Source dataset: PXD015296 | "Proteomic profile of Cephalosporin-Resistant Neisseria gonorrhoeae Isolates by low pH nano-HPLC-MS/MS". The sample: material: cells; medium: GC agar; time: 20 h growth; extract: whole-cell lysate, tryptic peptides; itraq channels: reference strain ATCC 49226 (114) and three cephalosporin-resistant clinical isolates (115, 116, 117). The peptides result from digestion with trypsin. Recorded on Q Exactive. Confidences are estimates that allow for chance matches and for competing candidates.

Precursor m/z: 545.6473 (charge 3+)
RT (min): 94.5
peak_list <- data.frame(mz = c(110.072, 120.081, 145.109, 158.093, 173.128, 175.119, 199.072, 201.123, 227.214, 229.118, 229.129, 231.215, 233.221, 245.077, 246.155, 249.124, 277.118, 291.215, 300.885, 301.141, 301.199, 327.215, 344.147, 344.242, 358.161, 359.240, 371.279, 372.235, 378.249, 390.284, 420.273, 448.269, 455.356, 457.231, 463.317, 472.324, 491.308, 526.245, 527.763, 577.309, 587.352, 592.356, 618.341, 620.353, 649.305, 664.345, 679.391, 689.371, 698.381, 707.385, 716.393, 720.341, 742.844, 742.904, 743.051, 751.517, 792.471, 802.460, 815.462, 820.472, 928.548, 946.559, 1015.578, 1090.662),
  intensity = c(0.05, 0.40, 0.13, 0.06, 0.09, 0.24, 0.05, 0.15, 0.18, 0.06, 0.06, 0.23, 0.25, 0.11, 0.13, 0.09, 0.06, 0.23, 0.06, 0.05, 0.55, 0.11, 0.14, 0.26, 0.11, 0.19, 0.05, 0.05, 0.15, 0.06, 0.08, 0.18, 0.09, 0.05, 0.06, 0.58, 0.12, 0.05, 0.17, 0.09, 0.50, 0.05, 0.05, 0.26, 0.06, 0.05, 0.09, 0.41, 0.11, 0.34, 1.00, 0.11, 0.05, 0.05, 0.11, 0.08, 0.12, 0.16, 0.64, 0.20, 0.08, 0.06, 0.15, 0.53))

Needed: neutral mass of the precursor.
1633.920 Da [(m/z − 1.00728) × 3].

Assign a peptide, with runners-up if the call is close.
AK(itraq4)FESLVEDLIAR
Estimated confidence: 0.99

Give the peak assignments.
120.081 (imm. F); 145.109 (tag ion); 158.093 (y1-NH3); 173.128 (SL-CO internal); 175.119 (y1); 201.123 (SL internal); 229.118 (VE internal); 229.129 (y2-NH3); 245.077 (ED internal); 246.155 (y2); 249.124 (FE-CO internal); 277.118 (FE internal); 327.215 (b2-NH3); 344.147 (VED internal); 344.242 (b2); 358.161 (EDL internal); 359.240 (y3); 420.273 (K(itraq4)F internal); 457.231 (LVED internal); 463.317 (a3); 472.324 (y4); 491.308 (b3); 587.352 (y5); 592.356 (a4); 620.353 (b4); 679.391 (a5); 689.371 (b5-H2O); 698.381 (y6-H2O); 707.385 (b5); 716.393 (y6); 792.471 (a6); 802.460 (b6-H2O); 815.462 (y7); 820.472 (b6); 928.548 (y8); 1015.578 (y9)

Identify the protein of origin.
Chaperone protein DnaK (dnaK, Q5F6W5), residues 304 to 316.

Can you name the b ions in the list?
b2, b3, b4, b5 and b6.

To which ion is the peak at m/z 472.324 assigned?
The peak at m/z 472.324 comes from y4, that is, the last 4 residues (LIAR), charge 1+.

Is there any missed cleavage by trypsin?
1, located after K2.